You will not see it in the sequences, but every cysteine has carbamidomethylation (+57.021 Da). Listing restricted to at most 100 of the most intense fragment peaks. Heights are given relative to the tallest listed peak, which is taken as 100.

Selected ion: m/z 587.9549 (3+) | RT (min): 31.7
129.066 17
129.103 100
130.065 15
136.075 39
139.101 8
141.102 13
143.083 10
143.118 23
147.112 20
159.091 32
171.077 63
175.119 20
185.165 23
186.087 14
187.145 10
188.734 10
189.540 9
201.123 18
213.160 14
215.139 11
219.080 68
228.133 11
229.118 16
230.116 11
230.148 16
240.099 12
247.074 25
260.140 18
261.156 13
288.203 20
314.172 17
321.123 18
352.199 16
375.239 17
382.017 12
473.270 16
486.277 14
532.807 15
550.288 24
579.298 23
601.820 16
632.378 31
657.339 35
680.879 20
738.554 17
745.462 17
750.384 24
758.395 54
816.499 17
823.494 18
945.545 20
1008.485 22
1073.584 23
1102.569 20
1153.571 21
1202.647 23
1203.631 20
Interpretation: DMGQQEQEALKESLR
Reliability: firm
Other candidates: n/a
Molecular formula: C71H120N22O28S
Monoisotopic mass: 1760.8363 Da
Mass error: +3.7 ppm
Explained intensity: 35%
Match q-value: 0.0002
From protein: Transcriptional regulator, MarR family (ANACAC_03499, B0MIP4)
Position in protein: 118-132
Species: Anaerostipes caccae
Measured neutral mass: 1760.843 Da
Order taken from the database: D1-M2, G3-Q5, K11-E12
Matched peaks: y1 (175.119); a2 (219.080); b2 (247.074); y2 (288.203); internal-EAL (314.172); y3 (375.239); y8++ (473.270); y4-H2O (486.277); y10++ (601.820); y5 (632.378); y11-NH3++ (657.339); y6 (745.462); y13++ (758.395); y7 (816.499); y8 (945.545); y9 (1073.584); y10 (1202.647)

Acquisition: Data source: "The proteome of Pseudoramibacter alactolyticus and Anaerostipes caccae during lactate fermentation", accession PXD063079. The study covers Anaerostipes caccae and Pseudoramibacter alactolyticus. Recorded for this sample: material: cells; time: mid-exponential phase. The protease here was trypsin. Acquisition details: instrument Q Exactive, fragmentation HCD.